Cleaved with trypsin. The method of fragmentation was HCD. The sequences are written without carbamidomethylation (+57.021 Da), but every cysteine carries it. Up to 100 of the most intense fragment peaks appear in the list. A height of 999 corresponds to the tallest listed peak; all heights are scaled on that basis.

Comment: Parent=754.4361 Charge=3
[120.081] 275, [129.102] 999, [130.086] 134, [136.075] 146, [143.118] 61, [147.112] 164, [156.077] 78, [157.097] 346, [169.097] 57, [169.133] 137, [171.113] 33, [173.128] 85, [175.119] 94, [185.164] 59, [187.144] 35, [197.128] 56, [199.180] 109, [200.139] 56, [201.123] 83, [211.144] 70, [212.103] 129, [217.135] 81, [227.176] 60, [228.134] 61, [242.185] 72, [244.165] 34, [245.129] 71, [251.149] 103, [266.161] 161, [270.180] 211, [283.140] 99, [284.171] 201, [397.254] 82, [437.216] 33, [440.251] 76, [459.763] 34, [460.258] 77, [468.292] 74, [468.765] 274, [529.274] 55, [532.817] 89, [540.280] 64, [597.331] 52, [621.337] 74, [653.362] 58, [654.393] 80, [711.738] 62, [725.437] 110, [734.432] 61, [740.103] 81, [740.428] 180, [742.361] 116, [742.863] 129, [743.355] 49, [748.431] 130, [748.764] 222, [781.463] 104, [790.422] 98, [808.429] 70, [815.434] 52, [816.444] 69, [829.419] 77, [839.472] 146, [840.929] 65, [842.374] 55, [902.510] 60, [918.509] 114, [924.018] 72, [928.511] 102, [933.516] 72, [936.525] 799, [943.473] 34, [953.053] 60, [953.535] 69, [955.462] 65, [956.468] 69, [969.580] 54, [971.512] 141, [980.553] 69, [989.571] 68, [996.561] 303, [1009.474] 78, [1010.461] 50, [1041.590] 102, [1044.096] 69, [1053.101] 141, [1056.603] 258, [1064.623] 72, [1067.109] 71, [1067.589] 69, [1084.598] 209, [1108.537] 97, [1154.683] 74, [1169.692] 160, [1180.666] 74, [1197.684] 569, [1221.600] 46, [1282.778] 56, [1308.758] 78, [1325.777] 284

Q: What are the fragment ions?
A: [(129.102, "a1"), (936.525, "y9"), (1197.684, "b10"), (157.097, "b1"), (996.561, "y18++"), (1325.777, "b11"), (468.765, "y9++"), (1056.603, "a9"), (748.764, "precursor-NH3+++"), (270.180, "b2"), (1084.598, "b9"), (284.171, "y2"), (147.112, "y1"), (266.161, "y2-H2O"), (1169.692, "a10"), (839.472, "y8"), (1053.101, "y19++"), (971.512, "b8"), (130.086, "y1-NH3"), (748.431, "precursor-H2O+++"), (212.103, "PN internal"), (918.509, "y9-H2O"), (725.437, "y7"), (199.180, "LL-CO internal"), (251.149, "LH internal"), (283.140, "PNA internal"), (532.817, "y10++"), (173.128, "LS-CO internal"), (201.123, "LS internal"), (397.254, "y3"), (654.393, "y6"), (1308.758, "b11-NH3"), (460.258, "y9-NH3++"), (440.251, "b4-H2O"), (1180.666, "b10-NH3"), (468.292, "y4"), (924.018, "b17-H2O++"), (1064.623, "y10"), (242.185, "a2"), (980.553, "b18-H2O++"), (1044.096, "y19-H2O++"), (989.571, "b18++"), (540.280, "PNASVA internal"), (143.118, "VA-CO internal"), (227.176, "LL internal"), (953.053, "y17++"), (459.763, "y9-H2O++"), (171.113, "VA internal")]

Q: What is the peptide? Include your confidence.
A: [+43.0058]-ILSTIDRELLKPNASVALHK
Estimated confidence: 99%

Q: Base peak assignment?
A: m/z 129.102 is a1: the first residue (I), charge 1+, minus CO.

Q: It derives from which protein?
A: 26S proteasome regulatory subunit 6B (PSMC4, P43686), residues 115 to 134.

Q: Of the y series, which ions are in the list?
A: y1, y2, y3, y4, y6, y7, y8, y9, y10, y17, y18 and y19.